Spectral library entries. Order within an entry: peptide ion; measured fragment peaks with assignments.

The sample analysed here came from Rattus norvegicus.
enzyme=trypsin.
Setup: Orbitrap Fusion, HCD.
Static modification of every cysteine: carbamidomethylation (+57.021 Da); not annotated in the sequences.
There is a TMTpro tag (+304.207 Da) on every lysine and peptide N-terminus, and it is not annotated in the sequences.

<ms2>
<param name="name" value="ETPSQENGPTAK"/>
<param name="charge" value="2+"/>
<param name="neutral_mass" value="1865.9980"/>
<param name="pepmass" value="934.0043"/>
<productMz>173.15 173.50 175.12 230.17 232.18 233.18 305.21 313.15 323.22 388.29 392.25 406.26 414.20 433.27 434.26 442.19 451.32 491.28 491.31 507.31 517.30 522.36 535.30 543.30 666.86 691.40 719.39 720.46 736.41 777.48 788.46 829.43 847.45 874.49 891.52 911.99 925.00 925.50 948.49 976.49 1020.56 1090.53 1119.56 1131.59 1147.55 1178.59 1235.65 1314.70 1315.68 1332.71 1346.65 1398.68 1415.74 1416.69 1433.75 1562.79 1637.85 1688.84 1692.86 1705.87 1706.87 1709.87 1711.88 1869.28</productMz>
<ab>5 21 6 51 7 23 29 5 5 12 7 20 4 5 95 6 88 15 6 16 4 38 100 4 6 6 11 48 4 53 7 8 20 7 39 10 15 27 6 28 14 26 4 6 23 5 6 7 6 29 4 7 4 9 5 4 7 4 7 10 19 15 20 4</ab>
<ion>"" "" "" "" "" "" "cleaved tag" "int(PSQ)" "" "" "" "a1" "int(TPSQ)" "" "b1" "int(PSQE)" "y1" "" "" "a2" "b2-H2O" "y2" "b2" "" "y10++" "a4" "b4" "y4" "" "y5" "" "b5-H2O" "b5" "y6-NH3" "y6" "" "parent-H2O++" "parent-NH3++" "a6" "b6" "y7" "b7" "a8" "y8-NH3" "b8" "" "y9" "y10-H2O" "y10-NH3" "y10" "" "b11-H2O" "y11-H2O" "b11" "y11" "" "" "" "" "" "" "" "" ""</ion>
</ms2>
Assignment confidence: 0.99

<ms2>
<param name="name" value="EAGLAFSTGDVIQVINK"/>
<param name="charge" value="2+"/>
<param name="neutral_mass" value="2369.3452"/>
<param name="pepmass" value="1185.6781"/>
<productMz>120.08 173.15 173.50 179.17 228.13 230.17 232.18 233.18 242.15 248.19 274.10 305.21 313.19 331.21 341.22 361.14 373.72 388.29 406.26 434.26 447.26 450.32 451.32 460.20 477.30 505.29 508.20 513.27 532.29 548.34 562.32 564.36 565.36 647.40 675.40 678.45 718.44 745.43 746.44 777.51 865.51 887.56 888.55 893.50 905.57 952.54 962.53 980.54 1018.66 1063.57 1081.58 1117.72 1138.60 1177.17 1235.62 1253.63 1289.77 1324.71 1352.70 1390.82 1465.78 1477.85 1593.84 1692.91</productMz>
<ab>9 5 8 6 5 40 9 17 13 4 7 57 4 5 10 11 6 30 21 99 6 4 83 6 7 42 8 5 6 8 72 5 93 36 81 70 7 5 100 35 14 4 15 49 32 4 7 19 16 8 6 9 4 4 4 57 8 5 25 5 16 5 10 4</ab>
<ion>"F immonium" "" "" "" "int(QV)" "" "" "" "int(IQ)" "" "int(TGD)" "cleaved tag" "int(AGLA)" "" "int(VIQ)" "int(STGD)" "" "" "a1" "b1" "" "" "y1" "" "a2" "b2" "" "" "" "y2-NH3" "b3" "" "y2" "a4" "b4" "y3" "a5" "" "b5" "y4" "a6" "" "y5-NH3" "b6" "y5" "a7" "b7-H2O" "b7" "y6" "b8-H2O" "b8" "y7" "b9" "parent-NH3++" "b10-H2O" "b10" "y9" "a11" "b11" "y10" "b12" "y11" "b13" "b14"</ion>
</ms2>
Assignment confidence: 0.99

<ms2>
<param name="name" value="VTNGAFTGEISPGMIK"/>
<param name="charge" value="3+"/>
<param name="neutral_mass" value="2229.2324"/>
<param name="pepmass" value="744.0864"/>
<productMz>120.08 155.08 156.08 157.10 159.08 173.50 175.12 185.09 187.07 201.12 217.14 221.13 230.17 231.11 233.18 242.11 249.12 286.12 288.12 288.13 297.16 301.18 305.21 312.16 323.22 338.70 345.16 348.26 371.21 373.15 374.22 376.29 388.29 404.28 417.30 425.26 447.75 450.32 451.32 468.78 489.27 498.28 505.33 517.78 564.40 619.37 676.39 695.44 712.43 719.44 730.41 747.43 752.47 849.52 866.51 894.50 936.55 995.55 1052.57 1068.62 1153.61 1181.61 1327.73 1332.75</productMz>
<ab>47 25 4 7 11 14 5 5 10 8 4 4 17 13 5 12 7 23 16 5 4 4 20 5 5 23 5 5 5 5 14 11 10 32 20 20 7 4 100 4 16 11 11 12 49 10 34 12 5 12 6 91 23 46 6 29 15 8 6 4 4 20 4 4</ab>
<ion>"F immonium" "int(PG)" "" "int(SP-CO)" "int(TG)" "" "" "int(SP)" "int(GE)" "int(IS)" "" "int(FT-CO)" "" "int(FT-H2O)" "" "int(SPG)" "int(FT)" "int(PGM)" "int(TGE)" "" "" "" "cleaved tag" "" "" "" "" "" "" "int(SPGM)" "" "a1" "" "b1" "" "y5++" "" "" "y1" "y6++" "" "" "b2" "" "y2" "b3" "b4" "y3" "" "a5" "b5-NH3" "b5" "y4" "y5" "a6" "b6" "y6" "b7" "b8" "" "a9" "b9" "" ""</ion>
</ms2>
Assignment confidence: 0.99

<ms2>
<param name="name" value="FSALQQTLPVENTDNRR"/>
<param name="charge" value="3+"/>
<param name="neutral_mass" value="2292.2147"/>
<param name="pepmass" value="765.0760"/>
<productMz>169.13 173.50 175.12 212.10 223.13 226.12 230.17 240.10 242.15 257.12 289.16 305.21 323.13 323.22 326.17 341.15 362.22 362.24 388.19 404.28 418.30 428.24 436.22 445.26 447.32 451.32 452.28 475.32 508.34 531.80 539.31 550.78 576.37 582.36 592.34 604.36 607.32 610.35 621.42 668.37 695.44 723.44 740.46 750.47 759.41 781.48 851.49 887.40 921.47 926.43 944.44 979.55 1040.51 1058.04 1058.53 1060.04 1067.05 1080.60 1082.54 1083.52 1083.60 1100.54 1297.65 1374.79</productMz>
<ab>15 40 29 9 45 8 15 7 12 7 9 20 8 15 11 35 16 15 9 9 12 18 7 23 7 34 19 16 17 7 16 33 10 10 9 64 7 100 15 9 10 63 8 9 8 10 36 8 7 19 13 11 16 7 18 8 17 7 17 35 8 18 7 9</ab>
<ion>"" "" "y1" "" "y3++" "" "" "" "int(LQ)" "int(QQ)" "" "cleaved tag" "" "" "int(PVE)" "" "" "" "y6++" "" "" "y3-NH3" "" "y3" "" "" "b1" "" "" "" "b2" "y9++" "" "a3" "b3-H2O" "" "y10++" "b3" "" "" "a4" "b4" "" "" "parent-NH3+++" "" "b5" "y7-NH3" "y16++" "" "" "b6" "" "" "" "" "" "b7" "y9-H2O" "y9-NH3" "" "y9" "y11-NH3" ""</ion>
</ms2>
Assignment confidence: 0.99

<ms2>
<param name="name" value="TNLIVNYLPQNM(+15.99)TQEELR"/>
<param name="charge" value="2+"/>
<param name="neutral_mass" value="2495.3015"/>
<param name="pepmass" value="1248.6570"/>
<productMz>138.05 173.50 175.12 230.17 232.18 233.18 288.20 305.21 323.22 340.16 362.24 378.27 388.29 406.26 417.24 419.26 424.29 434.26 451.32 452.28 475.32 502.29 504.35 508.34 520.30 532.34 546.29 566.33 605.39 609.39 615.38 632.39 633.39 674.35 718.48 746.47 758.37 760.38 775.39 780.46 783.36 792.42 845.54 931.59 939.02 939.52 959.58 1009.50 1094.65 1122.65 1174.14 1180.56 1184.58 1197.58 1208.14 1216.66 1235.73 1240.15 1261.58 1310.67 1473.73 1587.77 1686.84 1799.93</productMz>
<ab>5 29 16 23 8 10 19 28 6 4 10 8 5 31 7 11 5 6 18 10 4 5 4 6 53 6 5 12 39 7 5 6 100 14 19 80 4 4 11 5 15 4 35 6 11 24 31 6 9 29 4 5 9 68 11 28 16 4 16 15 10 17 14 4</ab>
<ion>"" "" "y1" "" "" "" "y2" "cleaved tag" "" "int(PQN)" "" "a1" "" "b1" "y3" "" "" "" "" "" "" "b2-H2O" "" "" "b2" "" "y4" "" "a3" "" "b3-H2O" "" "b3" "y5" "a4" "b4" "y6-NH3" "" "y6" "" "" "" "b5" "a6" "" "" "b6" "" "a7" "b7" "" "" "" "y10-CH4SO" "" "parent-CH4SO++" "b8" "parent-NH3++" "y10" "y11-CH4SO" "y12-CH4SO" "y13-CH4SO" "y14-CH4SO" "y15-CH4SO"</ion>
</ms2>
Assignment confidence: 0.99

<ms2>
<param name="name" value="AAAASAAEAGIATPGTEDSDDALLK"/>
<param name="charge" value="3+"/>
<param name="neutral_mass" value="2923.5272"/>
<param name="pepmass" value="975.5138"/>
<productMz>143.12 173.09 173.50 183.08 201.09 212.10 230.17 233.18 238.12 256.13 258.11 272.12 285.13 305.21 323.22 329.15 329.70 338.70 348.26 359.72 365.21 374.22 376.25 385.17 388.29 404.28 409.24 409.74 417.24 447.29 450.32 451.32 474.26 500.20 500.77 509.78 518.33 538.29 548.37 564.40 589.36 658.38 676.39 677.49 684.25 702.26 729.42 747.43 748.52 782.90 818.47 863.55 888.32 947.51 978.58 1001.40 1018.55 1065.61 1075.57 1180.63 1188.65 1259.69 1309.68 1564.80</productMz>
<ab>5 7 14 5 17 5 11 5 4 7 6 10 6 9 9 4 36 13 5 4 100 35 13 7 5 4 5 90 5 13 6 75 58 12 5 30 25 27 5 46 32 21 25 16 4 9 14 38 20 17 30 10 6 26 5 4 17 8 30 5 9 6 4 18</ab>
<ion>"" "int(AT)" "" "int(AE-H2O)" "int(AE)" "" "" "" "int(TPG-H2O)" "int(TPG)" "int(EAG)" "int(AAE)" "" "cleaved tag" "" "int(AEAG)" "" "" "a1" "" "" "" "b1" "int(PGTE)" "" "" "" "" "" "b2" "" "y1" "" "int(PGTED)" "" "" "b3" "" "" "y2" "b4" "b5-H2O" "b5" "y3" "" "" "b6-H2O" "b6" "y4" "y12++" "b7" "y5" "" "b8" "y6" "" "b9" "y7" "b10" "y8" "b11" "b12" "y9" "y12"</ion>
</ms2>
Assignment confidence: 0.99